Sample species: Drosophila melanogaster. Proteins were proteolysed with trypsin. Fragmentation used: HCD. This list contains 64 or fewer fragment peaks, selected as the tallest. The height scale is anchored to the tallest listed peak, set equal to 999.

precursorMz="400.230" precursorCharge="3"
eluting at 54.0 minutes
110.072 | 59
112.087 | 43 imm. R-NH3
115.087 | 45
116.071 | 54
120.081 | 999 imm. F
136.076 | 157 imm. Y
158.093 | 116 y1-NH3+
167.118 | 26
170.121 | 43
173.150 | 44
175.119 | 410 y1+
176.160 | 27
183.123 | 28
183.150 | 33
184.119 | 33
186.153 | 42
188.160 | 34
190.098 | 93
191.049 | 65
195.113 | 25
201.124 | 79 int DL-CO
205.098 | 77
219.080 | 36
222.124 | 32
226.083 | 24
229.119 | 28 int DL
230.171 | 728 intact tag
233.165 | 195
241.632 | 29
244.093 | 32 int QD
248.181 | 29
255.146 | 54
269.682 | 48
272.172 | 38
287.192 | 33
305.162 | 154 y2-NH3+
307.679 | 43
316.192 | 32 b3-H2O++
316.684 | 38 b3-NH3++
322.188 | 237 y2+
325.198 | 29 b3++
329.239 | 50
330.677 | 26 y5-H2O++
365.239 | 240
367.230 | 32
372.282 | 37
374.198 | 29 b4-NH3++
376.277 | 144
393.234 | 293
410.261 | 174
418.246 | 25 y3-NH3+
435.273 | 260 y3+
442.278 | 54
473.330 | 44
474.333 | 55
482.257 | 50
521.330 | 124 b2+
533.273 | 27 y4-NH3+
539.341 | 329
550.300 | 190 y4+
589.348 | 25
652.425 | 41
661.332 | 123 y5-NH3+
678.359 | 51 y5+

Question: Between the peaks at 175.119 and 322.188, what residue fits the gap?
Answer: gap=147.069; residue=phenylalanine (F); residue mass=147.068

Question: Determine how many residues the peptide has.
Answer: A total of 7 residues.

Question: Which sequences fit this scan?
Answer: YK[+229.1629]QDLFR
Confidence: very strong

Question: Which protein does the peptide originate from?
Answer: Regulatory protein zeste (Dmel\CG3548, Q9W140), residues 331 to 337.

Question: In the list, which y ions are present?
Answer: y1, y2, y3, y4 and y5.

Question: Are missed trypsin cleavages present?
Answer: missed=1; after K2.